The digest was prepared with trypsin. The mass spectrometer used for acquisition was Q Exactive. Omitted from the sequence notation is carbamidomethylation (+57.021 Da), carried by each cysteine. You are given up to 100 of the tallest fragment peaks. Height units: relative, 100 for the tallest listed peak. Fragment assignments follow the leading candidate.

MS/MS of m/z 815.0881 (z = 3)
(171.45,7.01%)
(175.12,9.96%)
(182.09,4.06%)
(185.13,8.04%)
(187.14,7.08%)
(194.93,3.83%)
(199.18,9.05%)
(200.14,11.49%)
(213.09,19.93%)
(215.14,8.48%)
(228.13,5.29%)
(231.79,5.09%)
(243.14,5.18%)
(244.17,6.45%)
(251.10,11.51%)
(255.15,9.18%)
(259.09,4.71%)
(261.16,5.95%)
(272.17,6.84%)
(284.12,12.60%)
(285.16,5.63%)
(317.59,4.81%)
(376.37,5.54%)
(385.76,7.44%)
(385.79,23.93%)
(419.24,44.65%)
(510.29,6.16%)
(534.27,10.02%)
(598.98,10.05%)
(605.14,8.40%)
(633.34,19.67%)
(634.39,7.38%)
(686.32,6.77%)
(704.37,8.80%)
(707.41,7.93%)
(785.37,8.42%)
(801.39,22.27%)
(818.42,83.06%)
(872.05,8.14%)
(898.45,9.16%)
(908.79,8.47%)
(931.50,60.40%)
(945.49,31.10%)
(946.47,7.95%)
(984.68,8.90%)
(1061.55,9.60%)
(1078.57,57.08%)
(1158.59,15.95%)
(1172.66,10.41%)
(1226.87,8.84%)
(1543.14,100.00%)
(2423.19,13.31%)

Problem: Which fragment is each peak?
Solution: {"y7": 818.42, "y8": 931.50, "y9": 1078.57, "y3": 419.24, "y7-NH3": 801.39, "internal PD": 213.09, "y5": 633.34, "internal APD": 284.12, "internal NI-CO": 200.14, "y4": 534.27, "y1": 175.12, "y9-NH3": 1061.55, "y2-NH3": 255.15, "b8": 898.45, "y6": 704.37, "internal IE-CO": 215.14, "b7": 785.37, "b2": 185.13, "y2": 272.17, "internal IF": 261.16, "internal NAV": 285.16, "internal NI": 228.13, "internal IE": 243.14, "internal EE": 259.09}

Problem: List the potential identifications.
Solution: ALDNIEEIAPDAIFINAVDFPR 99%

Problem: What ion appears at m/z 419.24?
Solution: The peak at m/z 419.24 is assigned to y3, which represents the last 3 residues (FPR), charge 1+.

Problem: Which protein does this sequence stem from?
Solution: Uncharacterized protein (FUT82_09000, A0A0B7GVG6, Treponema phagedenis), residues 36 to 57.